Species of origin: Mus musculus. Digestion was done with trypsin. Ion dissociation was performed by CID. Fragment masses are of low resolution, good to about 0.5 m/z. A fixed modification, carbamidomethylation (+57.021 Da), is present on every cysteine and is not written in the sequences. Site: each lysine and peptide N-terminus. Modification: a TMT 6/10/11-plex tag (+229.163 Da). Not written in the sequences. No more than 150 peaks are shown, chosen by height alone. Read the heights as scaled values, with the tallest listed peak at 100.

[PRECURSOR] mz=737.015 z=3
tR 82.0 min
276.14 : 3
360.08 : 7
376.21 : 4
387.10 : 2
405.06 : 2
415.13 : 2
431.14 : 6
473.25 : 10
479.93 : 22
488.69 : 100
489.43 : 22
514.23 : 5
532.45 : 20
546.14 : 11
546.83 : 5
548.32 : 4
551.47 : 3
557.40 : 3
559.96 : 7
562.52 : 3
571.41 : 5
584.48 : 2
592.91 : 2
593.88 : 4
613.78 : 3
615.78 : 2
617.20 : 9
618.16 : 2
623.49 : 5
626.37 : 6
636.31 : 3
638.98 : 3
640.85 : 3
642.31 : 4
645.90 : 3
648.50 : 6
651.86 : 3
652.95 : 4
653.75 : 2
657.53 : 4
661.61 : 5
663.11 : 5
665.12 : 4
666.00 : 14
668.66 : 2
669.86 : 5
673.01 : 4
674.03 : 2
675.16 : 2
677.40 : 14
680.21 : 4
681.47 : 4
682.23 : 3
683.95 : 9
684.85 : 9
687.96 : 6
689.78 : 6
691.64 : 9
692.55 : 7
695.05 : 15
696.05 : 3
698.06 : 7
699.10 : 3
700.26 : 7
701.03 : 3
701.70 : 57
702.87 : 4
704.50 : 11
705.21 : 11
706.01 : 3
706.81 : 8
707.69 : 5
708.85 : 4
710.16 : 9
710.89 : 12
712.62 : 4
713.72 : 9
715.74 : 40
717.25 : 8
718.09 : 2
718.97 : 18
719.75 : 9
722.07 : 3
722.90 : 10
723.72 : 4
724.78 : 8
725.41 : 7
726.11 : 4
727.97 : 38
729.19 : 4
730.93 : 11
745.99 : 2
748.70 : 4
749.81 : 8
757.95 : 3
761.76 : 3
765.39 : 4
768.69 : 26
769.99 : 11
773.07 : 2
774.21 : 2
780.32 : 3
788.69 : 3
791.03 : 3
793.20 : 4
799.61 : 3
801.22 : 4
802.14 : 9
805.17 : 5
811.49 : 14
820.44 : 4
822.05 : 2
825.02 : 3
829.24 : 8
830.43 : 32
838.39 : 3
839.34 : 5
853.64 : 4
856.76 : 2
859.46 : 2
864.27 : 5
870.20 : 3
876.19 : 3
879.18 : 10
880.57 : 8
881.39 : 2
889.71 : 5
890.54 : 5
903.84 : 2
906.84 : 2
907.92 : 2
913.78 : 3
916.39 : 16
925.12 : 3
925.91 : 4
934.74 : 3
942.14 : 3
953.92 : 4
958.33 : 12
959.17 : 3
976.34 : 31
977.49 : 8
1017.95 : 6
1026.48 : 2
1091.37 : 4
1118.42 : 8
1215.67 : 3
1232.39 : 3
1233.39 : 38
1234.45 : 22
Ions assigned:
y3 360.08
y4 431.14
y9^2 488.69
y10^2 546.14
b8^2 or y11-H2O^2 617.20
b9^2 666.00
b4 700.26
b10-H2O^2 705.21
prec-H2O^3 730.93
b5 829.24
b12-H2O^2 830.43
y8 879.18
b14-H2O^2 916.39
b6 958.33
b6 iso1 959.17
y9 976.34
y9 iso1 977.49
y10 1091.37
b7 1118.42
b8 1233.39
b8 iso1 1234.45
Best hit: IDLEEECDPPSYTAGQR (prob. 99%)
Chemical formula: C90[13C]4H146N23[15N]O35S
Calculated mass: 2208.0208 Da
Share of listed intensity explained: 31%
Cleavages seen: 8 of 16
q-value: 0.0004
Source protein: Transcription factor IIIB 90 kDa subunit (Brf1, Q8CFK2)
Measured neutral mass: 2208.023 Da